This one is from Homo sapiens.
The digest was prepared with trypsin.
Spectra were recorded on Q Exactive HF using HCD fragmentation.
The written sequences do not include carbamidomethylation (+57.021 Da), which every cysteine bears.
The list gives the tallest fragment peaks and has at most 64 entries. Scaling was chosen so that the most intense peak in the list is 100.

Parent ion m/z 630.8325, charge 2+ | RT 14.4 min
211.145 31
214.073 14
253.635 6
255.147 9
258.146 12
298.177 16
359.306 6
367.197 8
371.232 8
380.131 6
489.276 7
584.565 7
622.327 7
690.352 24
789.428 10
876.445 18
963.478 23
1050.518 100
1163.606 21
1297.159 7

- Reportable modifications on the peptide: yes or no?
  The answer is yes: lactylation on K10.

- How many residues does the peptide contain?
  Residues: 11.

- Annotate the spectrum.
  y3 489.276; y5 690.352; y6 789.428; y7 876.445; y8 963.478; y9 1050.518; y10 1163.606; b2 211.145; b3 298.177; b4-H2O 367.197; prec-NH3²⁺ 622.327

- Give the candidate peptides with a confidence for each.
  PLSSSVSNNK[Lactyl]R
Posterior probability: 90%

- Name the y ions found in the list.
  y3, y5, y6, y7, y8, y9 and y10.